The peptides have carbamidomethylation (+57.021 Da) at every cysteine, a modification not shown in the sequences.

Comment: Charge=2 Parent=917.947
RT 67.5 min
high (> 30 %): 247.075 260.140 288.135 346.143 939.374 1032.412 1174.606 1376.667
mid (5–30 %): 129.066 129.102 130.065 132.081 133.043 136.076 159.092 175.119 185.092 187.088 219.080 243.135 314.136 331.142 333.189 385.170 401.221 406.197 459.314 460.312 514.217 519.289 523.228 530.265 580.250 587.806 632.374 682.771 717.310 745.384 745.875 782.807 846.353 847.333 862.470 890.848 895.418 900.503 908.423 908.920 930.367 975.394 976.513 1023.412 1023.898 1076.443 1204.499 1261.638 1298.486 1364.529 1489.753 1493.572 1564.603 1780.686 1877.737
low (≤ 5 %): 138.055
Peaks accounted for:
* 1174.606 = y11+
* 247.075 = b2+
* 1376.667 = y13+
* 346.143 = b3+
* 219.080 = a2+
* 1261.638 = y12+
* 1489.753 = y14+
* 587.806 = y11++
* 519.289 = y5+
* 175.119 = y1+
* 745.384 = y14++
* 333.189 = y3+
* 862.470 = y8+
* 976.513 = y9+
* 632.374 = y6+
Putative peptide: DMVLN[Deamidated]SPTNTEISVTGR
Assignment confidence: 0.99
Alternative assignments: -
Chemical formula: C75H127N21O30S
Share of listed intensity explained: 32%
Backbone bonds with an ion: 11 of 16
Protein: Complement C3 (LOC127354389, A0A8C4HN87)
Species: Dicentrarchus labrax
Measured neutral mass: 1833.879 Da
Stretches of unproven order: D1-M2, P7-T8, T10-E11, S13-V14, T15-G16

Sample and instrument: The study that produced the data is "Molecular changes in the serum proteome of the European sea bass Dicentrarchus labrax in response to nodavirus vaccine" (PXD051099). The sample was taken from Dicentrarchus labrax. The sample: material: blood serum. The proteins had been digested by trypsin. What were the spectra measured on? Orbitrap Exploris 480.